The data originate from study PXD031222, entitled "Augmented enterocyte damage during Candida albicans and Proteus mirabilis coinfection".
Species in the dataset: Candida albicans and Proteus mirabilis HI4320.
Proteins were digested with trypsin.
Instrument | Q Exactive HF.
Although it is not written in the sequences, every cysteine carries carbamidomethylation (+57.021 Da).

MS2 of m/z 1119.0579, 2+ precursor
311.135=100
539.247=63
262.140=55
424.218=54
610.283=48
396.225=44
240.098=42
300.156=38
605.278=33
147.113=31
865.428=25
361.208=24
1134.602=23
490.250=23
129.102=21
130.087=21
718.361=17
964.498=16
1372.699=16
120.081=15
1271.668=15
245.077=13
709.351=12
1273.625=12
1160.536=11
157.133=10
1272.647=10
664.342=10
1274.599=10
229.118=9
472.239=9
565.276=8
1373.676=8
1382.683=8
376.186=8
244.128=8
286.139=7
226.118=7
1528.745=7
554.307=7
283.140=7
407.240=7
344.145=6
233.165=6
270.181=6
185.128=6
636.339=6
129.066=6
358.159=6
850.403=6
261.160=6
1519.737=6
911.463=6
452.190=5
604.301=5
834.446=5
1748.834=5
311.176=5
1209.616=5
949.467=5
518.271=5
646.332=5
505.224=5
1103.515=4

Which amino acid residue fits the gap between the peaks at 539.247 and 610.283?
gap=71.036; residue=alanine (A); residue mass=71.037

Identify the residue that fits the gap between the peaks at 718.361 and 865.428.
A residue mass of 147.068, that of phenylalanine (F), matches the observed gap of 147.067.

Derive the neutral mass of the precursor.
2236.101 Da, obtained as 2 × (m/z − 1.00728).

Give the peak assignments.
147.113 [y1+], 262.140 [y2+], 361.208 [y3+], 490.250 [y4+], 605.278 [y5+], 718.361 [y6+], 865.428 [y7+], 964.498 [y8+], 1134.602 [y10+], 1271.668 [y11+], 636.339 [y11++], 240.098 [b2+], 311.135 [b3+], 424.218 [b4+], 539.247 [b5+], 610.283 [b6+], 709.351 [b7+], 1103.515 [b10+], 1160.536 [b11+], 1273.625 [b12+], 129.102 [y1-H2O+], 130.087 [y1-NH3+], 244.128 [y2-H2O+], 472.239 [y4-H2O+], 1382.683 [y12-NH3+], 283.140 [a3+], 396.225 [a4+], 157.133 [AI-CO internal], 185.128 [AI internal], 229.118 [ID internal], 233.165 [FI-CO internal], 245.077 [DE internal], 261.160 [FI internal], 270.181 [GIV internal], 286.139 [DAV internal], 300.156 [AID internal], 344.145 [DEV internal], 358.159 [IDE internal], 376.186 [FID internal], 407.240 [HGIV internal], 452.190 [EQHG internal], 120.081 [F immonium]

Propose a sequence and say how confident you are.
(pyro)-QQAIDAVEQHGIVFIDEVDK
Confidence: secure
Next best: n/a

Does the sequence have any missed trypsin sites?
No.

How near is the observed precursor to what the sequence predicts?
m/z (calc) = 1119.0579; error = 0.0 ppm.

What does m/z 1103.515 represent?
m/z 1103.515 is assigned as b10+, that is, the first 10 residues (QQAIDAVEQH), charge 1+.